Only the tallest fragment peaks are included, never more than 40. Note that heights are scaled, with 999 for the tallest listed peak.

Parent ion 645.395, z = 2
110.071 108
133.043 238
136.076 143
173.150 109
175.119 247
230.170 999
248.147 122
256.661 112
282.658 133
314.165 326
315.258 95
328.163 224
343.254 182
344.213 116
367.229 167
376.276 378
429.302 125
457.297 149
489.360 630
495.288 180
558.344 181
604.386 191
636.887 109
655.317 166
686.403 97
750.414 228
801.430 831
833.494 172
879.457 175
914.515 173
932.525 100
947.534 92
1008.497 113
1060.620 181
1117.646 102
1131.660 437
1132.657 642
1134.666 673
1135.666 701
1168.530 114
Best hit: [TMT6plex]-GGLTQDLK[TMT6plex] [99%]
Modifications: a TMT 6/10/11-plex tag on the N-terminus and a TMT 6/10/11-plex tag on K8
Chemical formula: C51[13C]8H102N12[15N]2O17
Theoretical neutral mass: 1288.7756 Da
Share of listed intensity explained: 40%
Organism: Mus musculus
Peak assignments:
tag ion: 230.170
b2: 344.213
y1: 376.276
a3: 429.302
b3: 457.297
y2: 489.360
b4: 558.344
y3: 604.386
precursor-NH3++: 636.887
b5: 686.403
b6: 801.430
y5: 833.494
b7: 914.515
Another precursor seems to contribute: [TMT6plex]-HQC[Carbamidomethyl]LC[Carbamidomethyl]EEGYILER/3 at m/z 645.98, with y1 175.119, b2 495.288, b3 655.317, y6 750.414, y7 879.457, y8 1008.497, y9 1168.530

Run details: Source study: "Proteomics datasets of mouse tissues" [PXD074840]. Derived from Mus musculus. Sample details: strain: C57BL/6N; sex: male and female mixed in TMT set. Cleaved with trypsin. Precursors were fragmented using HCD; instrument: Orbitrap Exploris 240.